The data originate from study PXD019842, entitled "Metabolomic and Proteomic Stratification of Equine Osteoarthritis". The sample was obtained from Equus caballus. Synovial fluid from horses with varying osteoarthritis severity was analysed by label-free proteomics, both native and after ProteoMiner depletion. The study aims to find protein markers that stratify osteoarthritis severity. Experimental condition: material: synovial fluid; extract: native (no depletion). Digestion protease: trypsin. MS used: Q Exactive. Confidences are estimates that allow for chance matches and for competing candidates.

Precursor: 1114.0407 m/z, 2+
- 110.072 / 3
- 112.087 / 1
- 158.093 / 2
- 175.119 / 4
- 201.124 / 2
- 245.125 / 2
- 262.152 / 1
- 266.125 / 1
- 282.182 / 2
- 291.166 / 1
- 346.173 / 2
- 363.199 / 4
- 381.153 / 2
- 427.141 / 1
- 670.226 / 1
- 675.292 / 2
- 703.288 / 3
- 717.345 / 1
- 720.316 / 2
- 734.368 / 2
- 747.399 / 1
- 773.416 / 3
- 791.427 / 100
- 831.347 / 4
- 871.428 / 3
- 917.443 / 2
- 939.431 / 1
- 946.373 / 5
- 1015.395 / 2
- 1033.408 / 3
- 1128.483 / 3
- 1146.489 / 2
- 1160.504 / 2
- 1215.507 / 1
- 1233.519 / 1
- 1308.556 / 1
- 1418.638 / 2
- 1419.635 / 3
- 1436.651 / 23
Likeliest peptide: NWRPYC(+57.02)GMLSKSDIKESR
Certainty: long shot
Lower-ranked matches: none in contention
Peak assignments: y1 = 175.12, y2-NH3 = 245.13, b9-H2O = 1160.50, y1-NH3 = 158.09, y6 = 747.40, imm R-NH3 = 112.09, y2 = 262.15, b5 = 717.35